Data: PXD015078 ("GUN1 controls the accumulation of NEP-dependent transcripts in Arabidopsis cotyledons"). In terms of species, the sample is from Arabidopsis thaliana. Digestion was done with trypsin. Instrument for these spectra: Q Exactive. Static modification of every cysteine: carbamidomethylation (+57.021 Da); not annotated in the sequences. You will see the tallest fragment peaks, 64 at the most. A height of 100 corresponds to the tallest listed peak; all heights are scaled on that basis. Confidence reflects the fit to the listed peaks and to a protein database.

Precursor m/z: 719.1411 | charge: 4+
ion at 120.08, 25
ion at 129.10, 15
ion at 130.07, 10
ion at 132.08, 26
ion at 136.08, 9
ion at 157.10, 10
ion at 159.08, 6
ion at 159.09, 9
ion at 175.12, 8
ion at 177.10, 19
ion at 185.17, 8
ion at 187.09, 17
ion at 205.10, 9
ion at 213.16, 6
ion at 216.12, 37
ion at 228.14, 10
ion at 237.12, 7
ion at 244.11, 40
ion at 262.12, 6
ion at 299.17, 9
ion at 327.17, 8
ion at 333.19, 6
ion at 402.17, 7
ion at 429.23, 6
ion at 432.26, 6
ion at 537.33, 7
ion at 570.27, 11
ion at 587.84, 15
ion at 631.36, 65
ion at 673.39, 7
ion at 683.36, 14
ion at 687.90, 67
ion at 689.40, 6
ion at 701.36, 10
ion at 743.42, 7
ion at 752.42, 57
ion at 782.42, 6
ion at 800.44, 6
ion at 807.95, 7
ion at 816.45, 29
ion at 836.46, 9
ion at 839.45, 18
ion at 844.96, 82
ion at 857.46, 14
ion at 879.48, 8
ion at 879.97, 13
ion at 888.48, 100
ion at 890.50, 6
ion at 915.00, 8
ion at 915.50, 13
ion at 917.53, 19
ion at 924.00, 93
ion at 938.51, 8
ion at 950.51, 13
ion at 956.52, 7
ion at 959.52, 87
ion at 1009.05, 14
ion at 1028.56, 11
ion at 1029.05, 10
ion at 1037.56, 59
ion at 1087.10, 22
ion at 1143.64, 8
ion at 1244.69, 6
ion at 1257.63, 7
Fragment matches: 175.12 (y1 +R), 333.19 (y3 +TG), 432.26 (y4 +V), 917.53 (y8), 587.84 (y10^2 +TR), 631.36 (y11^2 +S), 687.90 (y12^2 +I), 752.42 (y13^2 +E), 816.45 (y14^2 +Q), 844.96 (y15^2 +G), 888.48 (y16^2 +S), 924.00 (y17^2 +A), 959.52 (y18^2 +A), 1009.05 (y19^2 +V), 1037.56 (y20^2 +G), 1087.10 (y21^2 +V), 1143.64 (y22^2 +I), 244.11 (b2 +GW), 701.36 (b7), 800.44 (b8 +V), 857.46 (b9 +G), 956.52 (b10 +V), 1244.69 (y11-17), 743.42 (y13-18^2), 807.95 (y14-17^2), 836.46 (y15-17^2), 879.48 (y16-18^2), 879.97 (y16-17^2), 915.00 (y17-18^2), 950.51 (y18-18^2), 1028.56 (y20-18^2), 1029.05 (y20-17^2), 570.27 (b6-18), 683.36 (b7-18), 782.42 (b8-18), 839.45 (b9-18), 938.51 (b10-18), 216.12 (a2), 129.10 (int. VG-28), 157.10 (int. VG), 159.08 (int. GT), 185.17 (int. VI-28), 213.16 (int. VI), 228.14 (int. GVA), 299.17 (int. GVAA), 120.08 (imm(F)), 159.09 (imm(W)), 915.50 (y17-18^2 iso1)
Top hit: GWGTSVIVGVAASGQEISTRPFQLVTGR [confident]
Mods: none; Theoretical neutral mass: 2872.5195 Da; Precursor error: +5.5 ppm; Intensity explained: 88%; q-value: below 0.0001; Measured neutral mass: 2872.535 Da; Order taken from the database: G1-W2, G3-V6, T19-R20, P21-L24, T26-G27